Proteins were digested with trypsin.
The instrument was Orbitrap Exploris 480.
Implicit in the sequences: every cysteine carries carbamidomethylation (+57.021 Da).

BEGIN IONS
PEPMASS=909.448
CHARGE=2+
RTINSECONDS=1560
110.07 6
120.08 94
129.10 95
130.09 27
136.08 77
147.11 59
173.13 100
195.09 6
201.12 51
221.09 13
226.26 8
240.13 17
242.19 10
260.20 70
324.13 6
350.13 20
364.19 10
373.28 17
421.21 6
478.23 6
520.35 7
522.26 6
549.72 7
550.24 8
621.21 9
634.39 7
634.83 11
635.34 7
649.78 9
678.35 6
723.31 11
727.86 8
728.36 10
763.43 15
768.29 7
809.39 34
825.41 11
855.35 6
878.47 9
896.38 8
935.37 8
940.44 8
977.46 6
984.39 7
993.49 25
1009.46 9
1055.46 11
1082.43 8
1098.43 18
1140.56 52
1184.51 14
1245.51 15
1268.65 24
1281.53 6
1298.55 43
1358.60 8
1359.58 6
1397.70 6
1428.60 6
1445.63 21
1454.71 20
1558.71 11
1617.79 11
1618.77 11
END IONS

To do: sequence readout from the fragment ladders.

The precursor at m/z 909.448 with charge 2+ has a neutral mass of 1816.881 Da.

The y ladder begins at 19.018 (water plus a proton) and is read from the C-terminus:
y1 147.11: +128.09 = K
y2 260.20: +113.09 = L/I
y3 373.28: +113.08 = L/I
y4 520.35: +147.07 = F
y5 634.39: +114.04 = N
y6 763.43: +129.04 = E
y7 878.47: +115.04 = D
y8 993.49: +115.02 = D
y9 1140.56: +147.07 = F
y10 1268.65: +128.09 = K
y11 1397.70: +129.05 = E
y12 1454.71: +57.01 = G
y13 1617.79: +163.08 = Y
Last y ion to MH+: 200.10 = a gap that may be A + E, or L/I + S, or T + V (this step gives no order)

b ladder, starting at 1.007 for a proton, read from the N-terminus:
b2 201.12: +200.11 = a gap that may be L/I + S, or T + V (this step gives no order)
b3 364.19: +163.07 = Y
b4 421.21: +57.02 = G
b6 678.35: +257.14 = a gap that may be E + K, or R + T (this step gives no order)
b7 825.41: +147.06 = F
b8 940.44: +115.03 = D
b9 1055.46: +115.02 = D
b10 1184.51: +129.05 = E
b11 1298.55: +114.04 = N
b12 1445.63: +147.08 = F
b13 1558.71: +113.08 = L/I
Interval from the last b ion to the full peptide (MH+ less H2O): 241.17 = a gap that may be K + L/I (this step gives no order)

Reading, N- to C-terminus: [gap 200.11]YGEKFDDENFLLK (unresolved stretches are given as masses). Mass does not tell L from I, so L stands for either.

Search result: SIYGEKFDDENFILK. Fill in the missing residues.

200.11: SI, 200.116 by calculation
The whole peptide comes to 1816.888 Da, against 1816.881 measured.

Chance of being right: 99%
Labelled peaks:
m/z 120.08: F immonium
m/z 129.10: y1-H2O
m/z 130.09: y1-NH3
m/z 136.08: Y immonium
m/z 147.11: y1
m/z 173.13: a2
m/z 201.12: b2
m/z 221.09: int(YG)
m/z 242.19: y2-H2O
m/z 260.20: y2
m/z 350.13: int(YGE)
m/z 364.19: b3
m/z 373.28: y3
m/z 421.21: b4
m/z 478.23: int(YGEK)
m/z 520.35: y4
m/z 634.39: y5
m/z 634.83: y10^2
m/z 649.78: b11^2
m/z 678.35: b6
m/z 723.31: b12^2
m/z 727.86: y12^2
m/z 728.36: y12^2+i
m/z 763.43: y6
m/z 809.39: y13^2
m/z 825.41: b7
m/z 878.47: y7
m/z 940.44: b8
m/z 993.49: y8
m/z 1055.46: b9
m/z 1140.56: y9
m/z 1184.51: b10
m/z 1268.65: y10
m/z 1281.53: b11-NH3
m/z 1298.55: b11
m/z 1397.70: y11
m/z 1428.60: b12-NH3
m/z 1445.63: b12
m/z 1454.71: y12
m/z 1558.71: b13
m/z 1617.79: y13